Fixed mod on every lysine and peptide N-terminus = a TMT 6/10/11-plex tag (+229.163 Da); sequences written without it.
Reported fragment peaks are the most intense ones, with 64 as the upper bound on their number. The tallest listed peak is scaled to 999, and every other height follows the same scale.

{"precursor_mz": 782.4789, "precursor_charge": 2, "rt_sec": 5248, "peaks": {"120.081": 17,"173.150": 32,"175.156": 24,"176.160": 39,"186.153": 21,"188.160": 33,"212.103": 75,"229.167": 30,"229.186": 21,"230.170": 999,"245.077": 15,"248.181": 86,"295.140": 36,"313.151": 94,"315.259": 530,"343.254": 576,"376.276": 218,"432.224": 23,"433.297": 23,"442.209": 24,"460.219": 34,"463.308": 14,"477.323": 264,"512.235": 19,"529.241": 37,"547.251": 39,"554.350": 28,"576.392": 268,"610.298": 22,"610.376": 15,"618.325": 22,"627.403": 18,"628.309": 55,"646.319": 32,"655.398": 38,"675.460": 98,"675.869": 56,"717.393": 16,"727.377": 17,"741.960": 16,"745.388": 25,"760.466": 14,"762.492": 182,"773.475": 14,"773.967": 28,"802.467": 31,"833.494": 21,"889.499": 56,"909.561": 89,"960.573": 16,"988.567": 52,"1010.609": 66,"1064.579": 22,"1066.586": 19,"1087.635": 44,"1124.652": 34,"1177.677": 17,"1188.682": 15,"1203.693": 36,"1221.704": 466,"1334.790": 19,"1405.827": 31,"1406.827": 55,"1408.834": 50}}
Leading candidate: IPNTFSVVTK
How sure: almost certain, 99%
Modified residues: only the fixed ones; Calculated monoisotopic mass: 1562.9438 Da; Bonds covered: 9 of 9; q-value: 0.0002; Protein match: Kinesin-like protein unc-104 (unc-104, A1ZAJ2); Neutral mass: 1562.943 Da; Order not shown by the fragments: none
Marked peaks: Imm-F (120.081); internal PN (212.103); whole tag (230.170); internal PNT-H2O (295.140); internal PNT (313.151); a1 (315.259); b1 (343.254); y1 (376.276); internal PNTF (460.219); y2 (477.323); internal PNTFS (547.251); b3 (554.350); y3 (576.392); a4 (627.403); internal PNTFSV (646.319); b4 (655.398); y4 (675.460); y5 (762.492); prec-H2O++ (773.475); prec-NH3++ (773.967); b5 (802.467); b6 (889.499); y6 (909.561); a7 (960.573); b7 (988.567); y7 (1010.609); b8 (1087.635); y8 (1124.652); b9 (1188.682); y9-H2O (1203.693); y9 (1221.704)

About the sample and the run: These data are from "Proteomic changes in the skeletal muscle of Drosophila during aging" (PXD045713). organism=Drosophila melanogaster. Sample conditions: run type: fraction series; strain: w1118; material: thorax (skeletal muscle), male; mixed conditions: age 1 week and 8 weeks; fraction: 13. Digestion: trypsin. The instrument in this experiment was Orbitrap Fusion; ions were fragmented by HCD.